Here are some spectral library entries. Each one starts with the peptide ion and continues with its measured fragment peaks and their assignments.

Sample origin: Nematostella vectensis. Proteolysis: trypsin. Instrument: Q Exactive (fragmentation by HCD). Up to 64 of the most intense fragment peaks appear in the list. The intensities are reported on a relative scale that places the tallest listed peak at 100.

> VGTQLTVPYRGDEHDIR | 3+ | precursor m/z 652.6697
BEGIN PEAKS
136.08 / 3.8 immonium Y
147.11 / 8.7
157.10 / 10.5 b2
159.09 / 3.2
165.10 / 23.0
175.12 / 12.7 y1
212.10 / 7.8 int TQ-H2O
214.15 / 2.7
230.11 / 11.2 int TQ
240.13 / 3.1 b3-H2O
244.16 / 3.5
248.16 / 3.5
257.16 / 7.9
258.14 / 6.5 b3
259.11 / 11.2
269.12 / 8.1 int GTQ-H2O
276.13 / 34.6
287.14 / 3.4 int GTQ
288.20 / 100.0 y2
325.19 / 2.7
368.19 / 3.7 b4-H2O
379.20 / 3.4
386.20 / 5.8 b4
405.18 / 13.4
493.55 / 2.8
494.23 / 3.0
545.29 / 8.9
560.95 / 10.2
569.28 / 2.9
569.78 / 10.3
578.79 / 3.1
581.63 / 3.7
594.97 / 2.7
613.65 / 8.6
613.97 / 6.9
622.32 / 7.9
629.30 / 41.5 y10++
634.30 / 3.7
634.81 / 9.6
640.99 / 8.6
646.66 / 3.1 precursor-H2O+++
669.33 / 6.8 y5
678.84 / 22.2 y11++
691.39 / 3.1
729.36 / 72.5 y12++
776.90 / 3.8 y13-H2O++
785.39 / 13.2
785.90 / 67.2 y13++
841.41 / 11.7 y14-NH3++
841.93 / 9.7
849.93 / 20.9 y14++
864.44 / 7.1
864.95 / 8.9
898.47 / 9.6
899.47 / 10.4
900.46 / 14.1 y15++
920.45 / 10.6 y16-NH3++
928.96 / 20.8 y16++
970.40 / 12.4
1009.50 / 3.1
1010.50 / 3.3
1027.51 / 26.5
1170.52 / 15.7
1283.60 / 9.4
END PEAKS
Posterior probability: 99%